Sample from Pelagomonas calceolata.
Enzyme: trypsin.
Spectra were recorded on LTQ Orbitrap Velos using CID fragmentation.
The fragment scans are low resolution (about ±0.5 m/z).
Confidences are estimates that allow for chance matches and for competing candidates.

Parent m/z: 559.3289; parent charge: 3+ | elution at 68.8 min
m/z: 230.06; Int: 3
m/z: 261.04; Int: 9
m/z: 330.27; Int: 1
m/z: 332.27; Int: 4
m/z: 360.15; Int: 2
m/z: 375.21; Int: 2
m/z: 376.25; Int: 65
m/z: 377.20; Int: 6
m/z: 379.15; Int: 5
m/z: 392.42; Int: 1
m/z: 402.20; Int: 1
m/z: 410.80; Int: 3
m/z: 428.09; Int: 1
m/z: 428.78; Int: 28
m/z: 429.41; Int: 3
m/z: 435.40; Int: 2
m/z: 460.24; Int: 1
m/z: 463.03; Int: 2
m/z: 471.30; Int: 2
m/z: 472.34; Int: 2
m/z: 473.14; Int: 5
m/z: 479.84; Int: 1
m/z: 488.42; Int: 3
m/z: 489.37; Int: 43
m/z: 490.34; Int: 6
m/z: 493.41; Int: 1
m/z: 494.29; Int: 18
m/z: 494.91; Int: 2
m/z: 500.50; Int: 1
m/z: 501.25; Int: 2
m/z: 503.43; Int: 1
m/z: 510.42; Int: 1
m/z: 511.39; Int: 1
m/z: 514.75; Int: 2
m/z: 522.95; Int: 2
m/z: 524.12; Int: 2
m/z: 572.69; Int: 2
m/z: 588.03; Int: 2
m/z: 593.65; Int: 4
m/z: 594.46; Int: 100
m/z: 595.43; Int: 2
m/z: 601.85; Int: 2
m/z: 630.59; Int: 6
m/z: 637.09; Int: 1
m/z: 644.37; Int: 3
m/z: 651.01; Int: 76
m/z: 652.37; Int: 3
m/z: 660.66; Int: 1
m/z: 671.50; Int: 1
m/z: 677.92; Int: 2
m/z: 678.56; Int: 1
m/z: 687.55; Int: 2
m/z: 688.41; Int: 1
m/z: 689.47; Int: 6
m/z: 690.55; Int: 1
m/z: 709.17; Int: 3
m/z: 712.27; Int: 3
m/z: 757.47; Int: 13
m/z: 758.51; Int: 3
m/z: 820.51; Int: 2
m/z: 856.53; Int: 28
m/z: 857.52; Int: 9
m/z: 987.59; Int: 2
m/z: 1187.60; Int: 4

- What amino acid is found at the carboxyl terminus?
  K = lysine.

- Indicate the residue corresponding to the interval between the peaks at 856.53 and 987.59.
  A gap of 131.06 fits methionine (M), residue mass 131.04.

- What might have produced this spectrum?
  [TMT6plex]-EGVELVMEAIK[TMT6plex]
Estimated probability: 99%

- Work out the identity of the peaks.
  376.25 (y1+), 377.20 (y1+ isotope), 379.15 (b5++), 410.80 (y5++), 428.78 (b6++), 471.30 (y2-H2O+), 489.37 (y2+), 490.34 (y2+ isotope), 494.29 (b7++), 594.46 (b9++), 644.37 (b4+), 651.01 (b10++), 689.47 (y4+), 690.55 (y4+ isotope), 757.47 (b5+), 758.51 (b5+ isotope), 820.51 (y5+), 856.53 (b6+), 857.52 (b6+ isotope), 987.59 (b7+), 1187.60 (b9+)